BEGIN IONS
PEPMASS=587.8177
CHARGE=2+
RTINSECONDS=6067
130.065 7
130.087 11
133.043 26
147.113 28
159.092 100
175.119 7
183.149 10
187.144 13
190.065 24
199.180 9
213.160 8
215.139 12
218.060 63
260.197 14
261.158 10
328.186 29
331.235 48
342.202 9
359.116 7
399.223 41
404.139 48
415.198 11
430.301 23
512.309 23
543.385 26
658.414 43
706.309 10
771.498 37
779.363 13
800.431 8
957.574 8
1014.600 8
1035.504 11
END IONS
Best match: C[Carbamidomethyl]GWLDIVALK
Estimated probability: 99%
PTMs: carbamidomethylation on C1; Molecular formula: C54H87N13O14S; Error: -0.7 ppm; Share of listed intensity explained: 81%; Bonds covered: 9 of 9; Species: Cajanus cajan; Order taken from the database: none
Fragment matches: 159.092 W immonium; 218.060 b_2; 331.235 y_3; 404.139 b_3; 658.414 y_6; 399.223 internal-DIVA; 771.498 y_7; 328.186 internal-DIV; 147.113 y_1; 133.043 a_1; 543.385 y_5; 190.065 a_2; 430.301 y_4; 260.197 y_2; 130.087 y_1-NH3; 415.198 internal-WLD; 342.202 internal-LDI; 213.160 internal-IV; 957.574 y_8; 1014.600 y_9

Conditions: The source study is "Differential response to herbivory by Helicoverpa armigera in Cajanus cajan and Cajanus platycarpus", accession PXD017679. The sample originates from Cajanus cajan. Peptides were produced with trypsin as the protease. Instrument for these spectra: Q Exactive HF.